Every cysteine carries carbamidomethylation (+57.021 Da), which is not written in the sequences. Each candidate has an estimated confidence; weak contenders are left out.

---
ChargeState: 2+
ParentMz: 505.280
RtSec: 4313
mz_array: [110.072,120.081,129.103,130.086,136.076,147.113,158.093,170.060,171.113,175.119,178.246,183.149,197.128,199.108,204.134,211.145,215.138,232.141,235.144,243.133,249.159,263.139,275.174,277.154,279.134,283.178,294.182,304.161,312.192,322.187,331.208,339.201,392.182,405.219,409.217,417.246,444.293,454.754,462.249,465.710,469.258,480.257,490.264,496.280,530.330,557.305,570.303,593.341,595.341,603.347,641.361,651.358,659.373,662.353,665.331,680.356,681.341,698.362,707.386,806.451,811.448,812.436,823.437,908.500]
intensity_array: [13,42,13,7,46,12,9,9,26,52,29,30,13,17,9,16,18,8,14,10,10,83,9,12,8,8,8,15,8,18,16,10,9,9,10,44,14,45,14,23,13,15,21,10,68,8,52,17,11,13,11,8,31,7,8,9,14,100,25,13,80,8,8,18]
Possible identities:
  TPLQTFFR (0.99)
PTMs: none; Molecular formula: C48H72N12O12; Calculated monoisotopic mass: 1008.5393 Da; Matched intensity: 41%; Bonds covered: 7 of 7; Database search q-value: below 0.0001; Measured neutral mass: 1008.545 Da; Order taken from the database: none
Fragment assignments:
m/z 175.119: y1 +R
m/z 322.187: y2 +F
m/z 469.258: y3 +F
m/z 570.303: y4 +T
m/z 698.362: y5 +Q
m/z 811.448: y6 +L
m/z 908.500: y7 +P
m/z 454.754: y7^2
m/z 199.108: b2 +TP
m/z 312.192: b3 +L
m/z 158.093: y1-17
m/z 680.356: y5-18
m/z 681.341: y5-17
m/z 294.182: b3-18
m/z 171.113: a2
m/z 339.201: int. PLQ
m/z 490.264: int. LQTF
m/z 120.081: immonium F

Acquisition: Sampled organism(s): Moorella thermoacetica ATCC 39073. Sample conditions: strain: ATCC 39073. Digested with trypsin. Mass spectrometer: Orbitrap Fusion Lumos. Fragmentation method: HCD.